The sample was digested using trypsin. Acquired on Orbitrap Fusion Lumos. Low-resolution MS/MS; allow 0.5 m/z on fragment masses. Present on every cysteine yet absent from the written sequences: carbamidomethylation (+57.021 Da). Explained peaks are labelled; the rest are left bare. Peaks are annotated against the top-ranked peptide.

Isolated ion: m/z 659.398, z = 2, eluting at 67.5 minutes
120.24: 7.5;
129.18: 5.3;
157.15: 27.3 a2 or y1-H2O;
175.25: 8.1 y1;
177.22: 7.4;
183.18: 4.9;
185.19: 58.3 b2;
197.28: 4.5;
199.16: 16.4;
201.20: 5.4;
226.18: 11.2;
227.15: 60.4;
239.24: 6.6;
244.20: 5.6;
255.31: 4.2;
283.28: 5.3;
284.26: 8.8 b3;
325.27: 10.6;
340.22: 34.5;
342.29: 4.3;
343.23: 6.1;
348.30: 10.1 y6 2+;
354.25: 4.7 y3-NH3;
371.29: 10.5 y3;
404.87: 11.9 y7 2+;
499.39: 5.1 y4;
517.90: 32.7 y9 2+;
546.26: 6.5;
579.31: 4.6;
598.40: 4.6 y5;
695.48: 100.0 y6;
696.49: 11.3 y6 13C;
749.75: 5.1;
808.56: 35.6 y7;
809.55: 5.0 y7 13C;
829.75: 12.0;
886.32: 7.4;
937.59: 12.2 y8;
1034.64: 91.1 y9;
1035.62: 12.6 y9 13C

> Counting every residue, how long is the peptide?
It contains 12 residues.

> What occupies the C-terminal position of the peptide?
Arginine, written R.

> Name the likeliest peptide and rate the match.
ALVPELPVQPVR (confidence 0.99)

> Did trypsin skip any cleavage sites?
None present.

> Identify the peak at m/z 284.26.
Assignment for m/z 284.26: b3, i.e. the first 3 residues (ALV), charge 1+.

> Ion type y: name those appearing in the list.
y1, y3, y4, y5, y6, y7, y8 and y9.